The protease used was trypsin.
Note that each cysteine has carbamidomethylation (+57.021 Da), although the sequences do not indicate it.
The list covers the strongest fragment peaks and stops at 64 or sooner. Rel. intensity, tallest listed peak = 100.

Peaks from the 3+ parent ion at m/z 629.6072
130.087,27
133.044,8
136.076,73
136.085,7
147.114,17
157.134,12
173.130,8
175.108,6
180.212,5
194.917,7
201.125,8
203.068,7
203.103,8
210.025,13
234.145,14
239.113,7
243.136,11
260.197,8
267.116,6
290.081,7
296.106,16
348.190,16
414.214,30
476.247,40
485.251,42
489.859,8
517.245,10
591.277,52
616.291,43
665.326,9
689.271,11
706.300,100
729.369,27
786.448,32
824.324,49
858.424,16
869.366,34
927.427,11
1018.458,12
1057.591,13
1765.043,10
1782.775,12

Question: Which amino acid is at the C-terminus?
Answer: Residue: lysine (K).

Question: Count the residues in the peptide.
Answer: Residue count: 16.

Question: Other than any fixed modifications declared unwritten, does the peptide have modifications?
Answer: Yes, report deamidation on N11.

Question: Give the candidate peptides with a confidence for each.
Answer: IYHAMLECYDN(deam)GANSK
Posterior probability: 99%

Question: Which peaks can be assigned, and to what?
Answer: 147.114 (y1), 234.145 (y2), 348.190 (y3), 476.247 (y5), 591.277 (y6), 706.300 (y7), 869.366 (y8), 414.214 (b3), 485.251 (b4), 616.291 (b5), 729.369 (b6), 858.424 (b7), 1018.458 (b8), 130.087 (y1-NH3), 689.271 (y7-NH3), 243.136 (internal-LE), 290.081 (internal-EC), 133.044 (immonium C(cam)), 136.076 (immonium Y)

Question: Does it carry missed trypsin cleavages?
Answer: No, none.

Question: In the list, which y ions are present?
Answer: y1, y2, y3, y5, y6, y7 and y8.